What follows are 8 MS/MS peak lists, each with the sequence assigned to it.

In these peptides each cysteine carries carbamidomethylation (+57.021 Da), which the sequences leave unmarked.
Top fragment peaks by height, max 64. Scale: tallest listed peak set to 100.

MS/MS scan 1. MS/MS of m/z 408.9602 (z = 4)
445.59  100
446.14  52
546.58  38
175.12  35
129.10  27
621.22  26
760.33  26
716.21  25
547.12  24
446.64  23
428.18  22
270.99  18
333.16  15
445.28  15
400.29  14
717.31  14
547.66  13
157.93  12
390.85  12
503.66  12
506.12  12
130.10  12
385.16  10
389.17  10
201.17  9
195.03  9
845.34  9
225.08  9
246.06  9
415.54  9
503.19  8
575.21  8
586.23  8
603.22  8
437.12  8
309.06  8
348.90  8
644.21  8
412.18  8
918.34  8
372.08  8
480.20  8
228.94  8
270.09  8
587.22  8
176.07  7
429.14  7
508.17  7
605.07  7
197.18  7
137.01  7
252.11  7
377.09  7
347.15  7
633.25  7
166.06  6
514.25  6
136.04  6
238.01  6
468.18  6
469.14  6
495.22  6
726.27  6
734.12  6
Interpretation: KIEGISDIRDESDR, 99%
Labelled peaks:
445.59  100 <y7++>
446.14  52 <unassigned>
546.58  38 <y9++>
175.12  35 <y1>
129.10  27 <unassigned>
621.22  26 <y5>
760.33  26 <y6-NH3>
716.21  25 <unassigned>
547.12  24 <unassigned>
446.64  23 <unassigned>
428.18  22 <b4>
270.99  18 <unassigned>
333.16  15 <unassigned>
445.28  15 <unassigned>
400.29  14 <unassigned>
717.31  14 <unassigned>
547.66  13 <unassigned>
157.93  12 <unassigned>
390.85  12 <unassigned>
503.66  12 <y8++>
506.12  12 <y4>
130.10  12 <unassigned>
385.16  10 <unassigned>
389.17  10 <y6++>
201.17  9 <unassigned>
195.03  9 <unassigned>
845.34  9 <unassigned>
225.08  9 <b2-NH3>
246.06  9 <unassigned>
415.54  9 <unassigned>
503.19  8 <unassigned>
575.21  8 <unassigned>
586.23  8 <unassigned>
603.22  8 <y10++ or y5-H2O>
437.12  8 <unassigned>
309.06  8 <unassigned>
348.90  8 <unassigned>
644.21  8 <unassigned>
412.18  8 <unassigned>
918.34  8 <unassigned>
372.08  8 <b7++>
480.20  8 <unassigned>
228.94  8 <unassigned>
270.09  8 <unassigned>
587.22  8 <unassigned>
176.07  7 <unassigned>
429.14  7 <b4 iso1>
508.17  7 <unassigned>
605.07  7 <unassigned>
197.18  7 <unassigned>
137.01  7 <unassigned>
252.11  7 <unassigned>
377.09  7 <y3>
347.15  7 <unassigned>
633.25  7 <unassigned>
166.06  6 <unassigned>
514.25  6 <unassigned>
136.04  6 <unassigned>
238.01  6 <unassigned>
468.18  6 <unassigned>
469.14  6 <unassigned>
495.22  6 <unassigned>
726.27  6 <unassigned>
734.12  6 <unassigned>

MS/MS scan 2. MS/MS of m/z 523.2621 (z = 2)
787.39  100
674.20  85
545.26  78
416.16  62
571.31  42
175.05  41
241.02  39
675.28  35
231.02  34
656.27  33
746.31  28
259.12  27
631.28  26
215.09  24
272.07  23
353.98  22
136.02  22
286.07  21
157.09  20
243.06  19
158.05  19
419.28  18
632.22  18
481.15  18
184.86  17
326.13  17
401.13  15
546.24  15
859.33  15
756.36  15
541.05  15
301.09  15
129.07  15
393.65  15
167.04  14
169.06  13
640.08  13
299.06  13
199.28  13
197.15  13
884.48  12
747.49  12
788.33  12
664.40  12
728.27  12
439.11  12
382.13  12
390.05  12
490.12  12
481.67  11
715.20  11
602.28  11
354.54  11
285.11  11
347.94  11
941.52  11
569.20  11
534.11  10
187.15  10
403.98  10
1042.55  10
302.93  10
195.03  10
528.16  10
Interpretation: EELEELQR, 99%
Labelled peaks:
787.39  100 <y6>
674.20  85 <y5>
545.26  78 <y4>
416.16  62 <y3>
571.31  42 <unassigned>
175.05  41 <y1>
241.02  39 <b2-H2O>
675.28  35 <y5 iso1>
231.02  34 <a2>
656.27  33 <unassigned>
746.31  28 <unassigned>
259.12  27 <b2>
631.28  26 <unassigned>
215.09  24 <unassigned>
272.07  23 <unassigned>
353.98  22 <unassigned>
136.02  22 <unassigned>
286.07  21 <y2-NH3>
157.09  20 <y1-H2O>
243.06  19 <unassigned>
158.05  19 <unassigned>
419.28  18 <unassigned>
632.22  18 <unassigned>
481.15  18 <unassigned>
184.86  17 <unassigned>
326.13  17 <unassigned>
401.13  15 <unassigned>
546.24  15 <y4 iso1>
859.33  15 <unassigned>
756.36  15 <unassigned>
541.05  15 <unassigned>
301.09  15 <unassigned>
129.07  15 <unassigned>
393.65  15 <unassigned>
167.04  14 <unassigned>
169.06  13 <unassigned>
640.08  13 <unassigned>
299.06  13 <unassigned>
199.28  13 <unassigned>
197.15  13 <unassigned>
884.48  12 <unassigned>
747.49  12 <unassigned>
788.33  12 <y6 iso1>
664.40  12 <unassigned>
728.27  12 <unassigned>
439.11  12 <unassigned>
382.13  12 <unassigned>
390.05  12 <unassigned>
490.12  12 <unassigned>
481.67  11 <unassigned>
715.20  11 <unassigned>
602.28  11 <unassigned>
354.54  11 <unassigned>
285.11  11 <y2-H2O>
347.94  11 <unassigned>
941.52  11 <unassigned>
569.20  11 <unassigned>
534.11  10 <unassigned>
187.15  10 <unassigned>
403.98  10 <unassigned>
1042.55  10 <unassigned>
302.93  10 <unassigned>
195.03  10 <unassigned>
528.16  10 <unassigned>

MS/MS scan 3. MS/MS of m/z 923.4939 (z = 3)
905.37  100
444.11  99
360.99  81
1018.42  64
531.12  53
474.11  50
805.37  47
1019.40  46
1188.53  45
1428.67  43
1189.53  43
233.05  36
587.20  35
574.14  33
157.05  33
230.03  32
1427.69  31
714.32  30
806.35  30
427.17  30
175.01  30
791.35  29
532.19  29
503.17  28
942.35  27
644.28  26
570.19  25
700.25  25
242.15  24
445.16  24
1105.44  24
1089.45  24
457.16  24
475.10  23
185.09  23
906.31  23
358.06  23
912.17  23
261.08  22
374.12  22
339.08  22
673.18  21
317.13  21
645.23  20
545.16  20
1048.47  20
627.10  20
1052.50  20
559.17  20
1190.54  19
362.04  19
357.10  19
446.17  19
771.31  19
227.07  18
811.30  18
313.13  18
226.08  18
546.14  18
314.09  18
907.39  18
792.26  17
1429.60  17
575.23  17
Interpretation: ALQPYLEAVELNPQIFHPYLDLGK, 90%
Labelled peaks:
905.37  100 <unassigned>
444.11  99 <unassigned>
360.99  81 <unassigned>
1018.42  64 <unassigned>
531.12  53 <unassigned>
474.11  50 <unassigned>
805.37  47 <y7>
1019.40  46 <unassigned>
1188.53  45 <unassigned>
1428.67  43 <unassigned>
1189.53  43 <unassigned>
233.05  36 <unassigned>
587.20  35 <unassigned>
574.14  33 <unassigned>
157.05  33 <a2>
230.03  32 <unassigned>
1427.69  31 <y12>
714.32  30 <y12++>
806.35  30 <y7 iso1>
427.17  30 <unassigned>
175.01  30 <unassigned>
791.35  29 <unassigned>
532.19  29 <unassigned>
503.17  28 <unassigned>
942.35  27 <y8>
644.28  26 <unassigned>
570.19  25 <unassigned>
700.25  25 <unassigned>
242.15  24 <unassigned>
445.16  24 <unassigned>
1105.44  24 <unassigned>
1089.45  24 <y9>
457.16  24 <unassigned>
475.10  23 <unassigned>
185.09  23 <b2>
906.31  23 <unassigned>
358.06  23 <unassigned>
912.17  23 <unassigned>
261.08  22 <unassigned>
374.12  22 <unassigned>
339.08  22 <unassigned>
673.18  21 <unassigned>
317.13  21 <y3>
645.23  20 <unassigned>
545.16  20 <unassigned>
1048.47  20 <unassigned>
627.10  20 <unassigned>
1052.50  20 <unassigned>
559.17  20 <unassigned>
1190.54  19 <unassigned>
362.04  19 <unassigned>
357.10  19 <unassigned>
446.17  19 <unassigned>
771.31  19 <y13++>
227.07  18 <unassigned>
811.30  18 <unassigned>
313.13  18 <b3>
226.08  18 <unassigned>
546.14  18 <unassigned>
314.09  18 <unassigned>
907.39  18 <unassigned>
792.26  17 <unassigned>
1429.60  17 <unassigned>
575.23  17 <unassigned>

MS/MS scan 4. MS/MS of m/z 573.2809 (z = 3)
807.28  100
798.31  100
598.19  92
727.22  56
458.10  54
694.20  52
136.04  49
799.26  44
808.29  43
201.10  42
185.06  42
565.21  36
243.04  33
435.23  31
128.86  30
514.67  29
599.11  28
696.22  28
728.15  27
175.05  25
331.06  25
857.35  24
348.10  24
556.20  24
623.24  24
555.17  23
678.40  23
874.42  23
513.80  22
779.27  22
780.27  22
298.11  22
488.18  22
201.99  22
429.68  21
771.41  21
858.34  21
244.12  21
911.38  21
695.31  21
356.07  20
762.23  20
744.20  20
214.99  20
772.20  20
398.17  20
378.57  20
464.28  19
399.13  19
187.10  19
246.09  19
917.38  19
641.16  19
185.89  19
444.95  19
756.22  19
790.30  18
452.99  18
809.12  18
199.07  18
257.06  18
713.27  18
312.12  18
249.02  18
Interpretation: KSDYEALLAEYSNSK, 99%
Labelled peaks:
807.28  100 <b7>
798.31  100 <y7>
598.19  92 <y5>
727.22  56 <y6>
458.10  54 <unassigned>
694.20  52 <b6>
136.04  49 <Imm-Y>
799.26  44 <y7 iso1>
808.29  43 <b7 iso1>
201.10  42 <unassigned>
185.06  42 <unassigned>
565.21  36 <unassigned>
243.04  33 <unassigned>
435.23  31 <y4>
128.86  30 <unassigned>
514.67  29 <unassigned>
599.11  28 <y5 iso1>
696.22  28 <unassigned>
728.15  27 <y6 iso1>
175.05  25 <unassigned>
331.06  25 <b3>
857.35  24 <unassigned>
348.10  24 <y3>
556.20  24 <unassigned>
623.24  24 <b5>
555.17  23 <unassigned>
678.40  23 <unassigned>
874.42  23 <unassigned>
513.80  22 <unassigned>
779.27  22 <unassigned>
780.27  22 <unassigned>
298.11  22 <unassigned>
488.18  22 <unassigned>
201.99  22 <unassigned>
429.68  21 <unassigned>
771.41  21 <unassigned>
858.34  21 <unassigned>
244.12  21 <unassigned>
911.38  21 <y8>
695.31  21 <b6 iso1>
356.07  20 <unassigned>
762.23  20 <unassigned>
744.20  20 <unassigned>
214.99  20 <unassigned>
772.20  20 <unassigned>
398.17  20 <unassigned>
378.57  20 <unassigned>
464.28  19 <unassigned>
399.13  19 <unassigned>
187.10  19 <unassigned>
246.09  19 <unassigned>
917.38  19 <unassigned>
641.16  19 <unassigned>
185.89  19 <unassigned>
444.95  19 <unassigned>
756.22  19 <unassigned>
790.30  18 <unassigned>
452.99  18 <unassigned>
809.12  18 <unassigned>
199.07  18 <b2-NH3>
257.06  18 <unassigned>
713.27  18 <unassigned>
312.12  18 <b5++>
249.02  18 <unassigned>

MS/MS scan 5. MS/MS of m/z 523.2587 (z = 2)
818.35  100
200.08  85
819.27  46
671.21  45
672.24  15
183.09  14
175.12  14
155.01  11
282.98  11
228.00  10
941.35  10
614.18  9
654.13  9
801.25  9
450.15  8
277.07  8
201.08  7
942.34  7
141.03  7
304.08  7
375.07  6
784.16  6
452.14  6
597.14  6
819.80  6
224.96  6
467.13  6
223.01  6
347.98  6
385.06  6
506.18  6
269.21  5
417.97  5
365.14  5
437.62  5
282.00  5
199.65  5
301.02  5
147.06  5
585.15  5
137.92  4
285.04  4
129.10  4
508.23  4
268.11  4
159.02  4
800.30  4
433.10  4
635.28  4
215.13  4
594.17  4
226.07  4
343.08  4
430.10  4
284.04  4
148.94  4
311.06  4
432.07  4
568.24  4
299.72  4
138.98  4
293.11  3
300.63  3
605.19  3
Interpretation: NIFGFYER, 99%
Labelled peaks:
818.35  100 <y6>
200.08  85 <a2>
819.27  46 <y6 iso1>
671.21  45 <y5>
672.24  15 <y5 iso1>
183.09  14 <unassigned>
175.12  14 <y1>
155.01  11 <unassigned>
282.98  11 <unassigned>
228.00  10 <b2>
941.35  10 <unassigned>
614.18  9 <y4>
654.13  9 <y5-NH3>
801.25  9 <y6-NH3>
450.15  8 <y3-NH3>
277.07  8 <unassigned>
201.08  7 <unassigned>
942.34  7 <unassigned>
141.03  7 <unassigned>
304.08  7 <y2>
375.07  6 <b3>
784.16  6 <unassigned>
452.14  6 <unassigned>
597.14  6 <y4-NH3>
819.80  6 <unassigned>
224.96  6 <unassigned>
467.13  6 <y3>
223.01  6 <unassigned>
347.98  6 <unassigned>
385.06  6 <unassigned>
506.18  6 <unassigned>
269.21  5 <unassigned>
417.97  5 <unassigned>
365.14  5 <unassigned>
437.62  5 <unassigned>
282.00  5 <unassigned>
199.65  5 <unassigned>
301.02  5 <unassigned>
147.06  5 <unassigned>
585.15  5 <unassigned>
137.92  4 <unassigned>
285.04  4 <unassigned>
129.10  4 <unassigned>
508.23  4 <unassigned>
268.11  4 <unassigned>
159.02  4 <unassigned>
800.30  4 <y6-H2O>
433.10  4 <unassigned>
635.28  4 <unassigned>
215.13  4 <unassigned>
594.17  4 <unassigned>
226.07  4 <unassigned>
343.08  4 <unassigned>
430.10  4 <unassigned>
284.04  4 <unassigned>
148.94  4 <unassigned>
311.06  4 <unassigned>
432.07  4 <b4>
568.24  4 <unassigned>
299.72  4 <unassigned>
138.98  4 <unassigned>
293.11  3 <unassigned>
300.63  3 <unassigned>
605.19  3 <unassigned>

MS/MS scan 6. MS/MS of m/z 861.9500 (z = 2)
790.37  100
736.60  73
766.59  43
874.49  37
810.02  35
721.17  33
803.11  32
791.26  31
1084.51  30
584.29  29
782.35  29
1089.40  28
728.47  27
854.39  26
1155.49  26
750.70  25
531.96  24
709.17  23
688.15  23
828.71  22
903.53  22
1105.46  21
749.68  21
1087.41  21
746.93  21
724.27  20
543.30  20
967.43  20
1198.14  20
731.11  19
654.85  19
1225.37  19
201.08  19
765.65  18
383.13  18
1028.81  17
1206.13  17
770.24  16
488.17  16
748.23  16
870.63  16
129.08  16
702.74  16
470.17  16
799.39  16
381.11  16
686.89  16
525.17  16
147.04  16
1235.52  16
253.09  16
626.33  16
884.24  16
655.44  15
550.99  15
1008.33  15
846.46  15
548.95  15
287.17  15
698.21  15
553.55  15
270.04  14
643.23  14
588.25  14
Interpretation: LSADTLNFAPGTSSLTK, 90%
Labelled peaks:
790.37  100 <y8>
736.60  73 <unassigned>
766.59  43 <unassigned>
874.49  37 <unassigned>
810.02  35 <unassigned>
721.17  33 <unassigned>
803.11  32 <unassigned>
791.26  31 <y8 iso1>
1084.51  30 <unassigned>
584.29  29 <unassigned>
782.35  29 <unassigned>
1089.40  28 <unassigned>
728.47  27 <unassigned>
854.39  26 <unassigned>
1155.49  26 <unassigned>
750.70  25 <unassigned>
531.96  24 <unassigned>
709.17  23 <unassigned>
688.15  23 <unassigned>
828.71  22 <unassigned>
903.53  22 <unassigned>
1105.46  21 <unassigned>
749.68  21 <unassigned>
1087.41  21 <b11>
746.93  21 <unassigned>
724.27  20 <unassigned>
543.30  20 <unassigned>
967.43  20 <unassigned>
1198.14  20 <unassigned>
731.11  19 <unassigned>
654.85  19 <unassigned>
1225.37  19 <unassigned>
201.08  19 <b2>
765.65  18 <unassigned>
383.13  18 <unassigned>
1028.81  17 <unassigned>
1206.13  17 <unassigned>
770.24  16 <unassigned>
488.17  16 <b5>
748.23  16 <unassigned>
870.63  16 <unassigned>
129.08  16 <y1-H2O>
702.74  16 <unassigned>
470.17  16 <b5-H2O>
799.39  16 <unassigned>
381.11  16 <unassigned>
686.89  16 <unassigned>
525.17  16 <unassigned>
147.04  16 <y1>
1235.52  16 <y12>
253.09  16 <unassigned>
626.33  16 <unassigned>
884.24  16 <unassigned>
655.44  15 <unassigned>
550.99  15 <unassigned>
1008.33  15 <unassigned>
846.46  15 <unassigned>
548.95  15 <unassigned>
287.17  15 <unassigned>
698.21  15 <b7-NH3>
553.55  15 <unassigned>
270.04  14 <unassigned>
643.23  14 <unassigned>
588.25  14 <unassigned>

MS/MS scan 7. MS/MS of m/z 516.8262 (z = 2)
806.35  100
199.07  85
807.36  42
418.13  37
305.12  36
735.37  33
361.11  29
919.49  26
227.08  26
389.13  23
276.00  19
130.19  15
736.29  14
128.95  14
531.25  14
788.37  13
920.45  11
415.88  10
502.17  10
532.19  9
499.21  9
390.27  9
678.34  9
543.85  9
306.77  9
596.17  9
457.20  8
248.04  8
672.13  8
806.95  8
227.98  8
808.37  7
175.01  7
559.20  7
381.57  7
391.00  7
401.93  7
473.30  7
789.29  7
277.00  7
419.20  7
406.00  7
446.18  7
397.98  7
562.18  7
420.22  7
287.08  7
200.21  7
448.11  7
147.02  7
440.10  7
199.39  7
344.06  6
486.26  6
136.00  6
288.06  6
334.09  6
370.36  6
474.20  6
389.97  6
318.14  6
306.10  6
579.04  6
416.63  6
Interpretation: LLAGFLIGTK, 99%
Labelled peaks:
806.35  100 <y8>
199.07  85 <a2>
807.36  42 <unassigned>
418.13  37 <y4>
305.12  36 <y3>
735.37  33 <y7>
361.11  29 <unassigned>
919.49  26 <y9>
227.08  26 <b2>
389.13  23 <unassigned>
276.00  19 <unassigned>
130.19  15 <unassigned>
736.29  14 <y7 iso1>
128.95  14 <y1-H2O>
531.25  14 <y5>
788.37  13 <y8-H2O>
920.45  11 <y9 iso1>
415.88  10 <unassigned>
502.17  10 <b5>
532.19  9 <unassigned>
499.21  9 <unassigned>
390.27  9 <unassigned>
678.34  9 <y6>
543.85  9 <unassigned>
306.77  9 <unassigned>
596.17  9 <unassigned>
457.20  8 <unassigned>
248.04  8 <y2>
672.13  8 <unassigned>
806.95  8 <unassigned>
227.98  8 <unassigned>
808.37  7 <unassigned>
175.01  7 <unassigned>
559.20  7 <unassigned>
381.57  7 <unassigned>
391.00  7 <unassigned>
401.93  7 <unassigned>
473.30  7 <unassigned>
789.29  7 <unassigned>
277.00  7 <unassigned>
419.20  7 <y4 iso1>
406.00  7 <unassigned>
446.18  7 <unassigned>
397.98  7 <unassigned>
562.18  7 <unassigned>
420.22  7 <unassigned>
287.08  7 <y3-H2O>
200.21  7 <unassigned>
448.11  7 <unassigned>
147.02  7 <y1>
440.10  7 <unassigned>
199.39  7 <unassigned>
344.06  6 <unassigned>
486.26  6 <unassigned>
136.00  6 <unassigned>
288.06  6 <unassigned>
334.09  6 <unassigned>
370.36  6 <unassigned>
474.20  6 <unassigned>
389.97  6 <unassigned>
318.14  6 <unassigned>
306.10  6 <unassigned>
579.04  6 <unassigned>
416.63  6 <unassigned>

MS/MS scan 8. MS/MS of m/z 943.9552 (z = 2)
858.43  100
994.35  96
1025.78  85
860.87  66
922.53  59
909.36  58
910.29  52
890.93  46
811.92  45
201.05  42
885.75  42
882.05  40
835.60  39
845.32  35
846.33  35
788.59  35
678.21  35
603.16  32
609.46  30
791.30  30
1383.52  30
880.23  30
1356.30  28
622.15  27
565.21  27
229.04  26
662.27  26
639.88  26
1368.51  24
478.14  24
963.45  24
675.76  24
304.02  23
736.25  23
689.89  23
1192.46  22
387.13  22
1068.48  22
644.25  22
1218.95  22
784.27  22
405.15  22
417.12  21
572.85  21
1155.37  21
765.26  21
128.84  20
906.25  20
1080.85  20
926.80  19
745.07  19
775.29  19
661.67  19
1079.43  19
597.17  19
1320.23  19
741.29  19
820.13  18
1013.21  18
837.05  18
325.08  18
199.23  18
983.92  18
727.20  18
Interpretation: FKEVNEAYEVLSDSEK, 90%
Labelled peaks:
858.43  100 <unassigned>
994.35  96 <unassigned>
1025.78  85 <unassigned>
860.87  66 <unassigned>
922.53  59 <unassigned>
909.36  58 <unassigned>
910.29  52 <unassigned>
890.93  46 <unassigned>
811.92  45 <unassigned>
201.05  42 <unassigned>
885.75  42 <unassigned>
882.05  40 <unassigned>
835.60  39 <unassigned>
845.32  35 <unassigned>
846.33  35 <unassigned>
788.59  35 <unassigned>
678.21  35 <y6>
603.16  32 <unassigned>
609.46  30 <unassigned>
791.30  30 <unassigned>
1383.52  30 <y12>
880.23  30 <unassigned>
1356.30  28 <unassigned>
622.15  27 <unassigned>
565.21  27 <y5>
229.04  26 <unassigned>
662.27  26 <unassigned>
639.88  26 <unassigned>
1368.51  24 <unassigned>
478.14  24 <y4>
963.45  24 <b8-H2O>
675.76  24 <unassigned>
304.02  23 <unassigned>
736.25  23 <unassigned>
689.89  23 <unassigned>
1192.46  22 <b10-NH3>
387.13  22 <b3-H2O>
1068.48  22 <unassigned>
644.25  22 <unassigned>
1218.95  22 <unassigned>
784.27  22 <unassigned>
405.15  22 <b3>
417.12  21 <unassigned>
572.85  21 <unassigned>
1155.37  21 <unassigned>
765.26  21 <unassigned>
128.84  20 <unassigned>
906.25  20 <y8>
1080.85  20 <unassigned>
926.80  19 <unassigned>
745.07  19 <unassigned>
775.29  19 <unassigned>
661.67  19 <unassigned>
1079.43  19 <unassigned>
597.17  19 <unassigned>
1320.23  19 <unassigned>
741.29  19 <unassigned>
820.13  18 <unassigned>
1013.21  18 <unassigned>
837.05  18 <unassigned>
325.08  18 <unassigned>
199.23  18 <unassigned>
983.92  18 <unassigned>
727.20  18 <unassigned>

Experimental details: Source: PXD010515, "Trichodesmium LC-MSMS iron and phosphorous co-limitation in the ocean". Species sampled: Trichodesmium erythraeum IMS101. Sample conditions: strain: IMS101. Digestion of the proteins employed trypsin. Acquisition instrument: Orbitrap Fusion. Fragment m/z values are accurate only to about 0.5.